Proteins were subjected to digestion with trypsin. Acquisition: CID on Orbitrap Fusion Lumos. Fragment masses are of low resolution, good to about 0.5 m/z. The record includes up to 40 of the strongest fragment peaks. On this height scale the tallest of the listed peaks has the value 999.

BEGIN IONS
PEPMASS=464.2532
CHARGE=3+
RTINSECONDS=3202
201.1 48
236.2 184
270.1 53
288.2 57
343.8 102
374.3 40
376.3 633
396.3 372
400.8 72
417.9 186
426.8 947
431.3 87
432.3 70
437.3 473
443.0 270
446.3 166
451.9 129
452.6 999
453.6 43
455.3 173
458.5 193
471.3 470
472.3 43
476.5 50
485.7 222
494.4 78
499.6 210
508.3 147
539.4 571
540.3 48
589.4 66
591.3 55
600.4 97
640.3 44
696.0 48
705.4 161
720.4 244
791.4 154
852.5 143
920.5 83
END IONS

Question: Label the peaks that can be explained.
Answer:
| m/z | ion |
|---|---|
| 270.1 | y2^2+ |
| 343.8 | y3^2+ |
| 376.3 | y1 |
| 400.8 | y4^2+ |
| 417.9 | b5-H2O^2+ |
| 426.8 | b5^2+ |
| 476.5 | b2 |
| 539.4 | y2 |
| 540.3 | y2 M+1 |
| 591.3 | b3 |
| 705.4 | b4 |
| 852.5 | b5 |

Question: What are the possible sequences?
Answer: [TMT6plex]-FVDNM[Oxidation]YK[TMT6plex]
Probability: 99%

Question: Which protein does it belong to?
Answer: G-patch domain and KOW motifs-containing protein (GPKOW, Q92917), residues 366 to 372.

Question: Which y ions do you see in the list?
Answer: y1, y2, y3 and y4.

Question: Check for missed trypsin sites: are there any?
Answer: Zero missed sites.